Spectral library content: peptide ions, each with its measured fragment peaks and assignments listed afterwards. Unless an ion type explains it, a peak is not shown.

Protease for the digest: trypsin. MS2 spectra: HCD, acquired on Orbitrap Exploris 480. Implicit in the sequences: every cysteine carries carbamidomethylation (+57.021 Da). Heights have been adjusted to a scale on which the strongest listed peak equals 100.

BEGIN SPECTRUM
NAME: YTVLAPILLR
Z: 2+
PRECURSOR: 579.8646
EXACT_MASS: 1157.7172
#Ion m/z, Relative intensity %, Ion
894.614, 62, y8
795.544, 90, y7
682.461, 75, y6
611.423, 100, y5
346.176, 45, b3-H2O
265.118, 30, b2
247.108, 47, b2-H2O
237.123, 32, a2
175.119, 26, y1
136.075, 40, immonium Y
END SPECTRUM
ID confidence: 0.99